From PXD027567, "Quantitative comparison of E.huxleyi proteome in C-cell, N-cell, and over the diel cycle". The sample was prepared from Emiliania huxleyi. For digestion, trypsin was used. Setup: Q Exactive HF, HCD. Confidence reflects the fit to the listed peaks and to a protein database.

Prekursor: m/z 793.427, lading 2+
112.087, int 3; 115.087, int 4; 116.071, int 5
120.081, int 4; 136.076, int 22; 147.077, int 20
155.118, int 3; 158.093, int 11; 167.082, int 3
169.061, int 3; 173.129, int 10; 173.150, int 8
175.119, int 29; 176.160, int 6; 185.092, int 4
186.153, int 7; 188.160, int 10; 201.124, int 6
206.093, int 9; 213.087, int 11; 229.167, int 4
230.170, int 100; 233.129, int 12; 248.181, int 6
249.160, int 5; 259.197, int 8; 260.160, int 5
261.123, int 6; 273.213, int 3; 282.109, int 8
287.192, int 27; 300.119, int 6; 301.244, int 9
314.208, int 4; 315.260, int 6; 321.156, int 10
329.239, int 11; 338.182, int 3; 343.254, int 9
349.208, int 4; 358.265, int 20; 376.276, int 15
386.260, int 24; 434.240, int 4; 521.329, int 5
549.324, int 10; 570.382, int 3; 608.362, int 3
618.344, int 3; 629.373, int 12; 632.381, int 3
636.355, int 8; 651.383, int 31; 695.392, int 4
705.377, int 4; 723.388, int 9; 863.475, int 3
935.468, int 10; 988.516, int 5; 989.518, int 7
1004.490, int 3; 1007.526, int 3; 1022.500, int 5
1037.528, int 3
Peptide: [TMT6plex]-GVYSSPDSLLYR
Est. probability: 99%
Also possible: none in contention
Elemental formula: C69[13C]4H113N16[15N]O22; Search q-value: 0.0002; Observed mass: 1584.839 Da; Order not fixed by the main ion series: P6-D7
Assignments: 175.119 [y1 +R] | 338.182 [y2 +Y] | 651.383 [y5 +SLL] | 1037.528 [y9] | 287.192 [b1 +[TMT6plex]-G] | 386.260 [b2 +V] | 549.324 [b3 +Y] | 636.355 [b4 +S] | 723.388 [b5 +S] | 935.468 [b7 +PD] | 1022.500 [b8 +S] | 158.093 [y1-NH3] | 321.156 [y2-NH3] | 434.240 [y3-NH3] | 618.344 [b4-H2O] | 705.377 [b5-H2O] | 1004.490 [b8-H2O] | 259.197 [a1] | 358.265 [a2] | 521.329 [a3] | 608.362 [a4] | 695.392 [a5] | 167.082 [int. SP-H2O] | 173.129 [int. SL-CO] | 185.092 [int. SP] | 201.124 [int. SL] | 213.087 [int. PD] | 282.109 [int. SPD-H2O] | 300.119 [int. SPD] | 314.208 [int. SLL] | 112.087 [R-NH3 immonium] | 136.076 [Y immonium] | 230.170 [intact tag]